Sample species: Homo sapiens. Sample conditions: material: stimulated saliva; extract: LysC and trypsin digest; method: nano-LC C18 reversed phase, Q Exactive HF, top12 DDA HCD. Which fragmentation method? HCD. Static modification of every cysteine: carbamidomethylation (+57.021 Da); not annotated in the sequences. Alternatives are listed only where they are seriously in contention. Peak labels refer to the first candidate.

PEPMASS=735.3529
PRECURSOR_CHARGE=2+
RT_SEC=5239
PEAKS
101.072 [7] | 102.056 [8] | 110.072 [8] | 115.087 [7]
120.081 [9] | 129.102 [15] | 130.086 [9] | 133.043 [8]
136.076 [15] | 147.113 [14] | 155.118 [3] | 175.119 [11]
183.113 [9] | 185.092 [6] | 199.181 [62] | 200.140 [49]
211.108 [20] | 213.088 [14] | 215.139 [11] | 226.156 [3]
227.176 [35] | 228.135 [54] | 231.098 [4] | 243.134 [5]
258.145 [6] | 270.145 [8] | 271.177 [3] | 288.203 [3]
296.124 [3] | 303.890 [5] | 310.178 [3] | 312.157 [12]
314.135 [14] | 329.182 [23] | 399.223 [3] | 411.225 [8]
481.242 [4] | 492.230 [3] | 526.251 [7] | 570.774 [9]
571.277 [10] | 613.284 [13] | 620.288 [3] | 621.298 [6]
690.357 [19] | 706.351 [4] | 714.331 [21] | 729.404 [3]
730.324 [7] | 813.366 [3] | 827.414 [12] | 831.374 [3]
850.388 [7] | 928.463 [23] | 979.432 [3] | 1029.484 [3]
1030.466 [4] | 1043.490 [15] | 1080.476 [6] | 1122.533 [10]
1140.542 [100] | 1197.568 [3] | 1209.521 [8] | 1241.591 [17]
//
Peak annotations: [(1140.542, "y10"), (228.135, "b2"), (200.140, "a2"), (329.182, "b3"), (928.463, "y8"), (714.331, "y6"), (211.108, "b2-NH3"), (1241.591, "y11"), (136.076, "immonium Y"), (129.102, "y1-H2O"), (1043.490, "y9"), (213.088, "int PD"), (147.113, "y1"), (314.135, "int TPD"), (613.284, "y5"), (312.157, "b3-NH3"), (827.414, "y7"), (215.139, "int LT"), (571.277, "y10(2+) M+1"), (1122.533, "y10-H2O"), (570.774, "y10(2+)"), (130.086, "y1-NH3"), (411.225, "y3"), (526.251, "y4"), (621.298, "y11(2+)"), (185.092, "int PD-CO"), (296.124, "int TPD-H2O"), (310.178, "y2")]
Top candidate: NLTPDTLTSDTYK picked at isotope +1, 90%
Formula: C63H101N15O25; Calculated mass: 1467.7093 Da; Intensity explained: 64%; Bond coverage: 11 of 12; Protein: Calpain-2 catalytic subunit (CAPN2, P17655); Organism: Homo sapiens; Observed mass: 1468.691 Da (M+1 peak); Residues the ladder does not order: N1-L2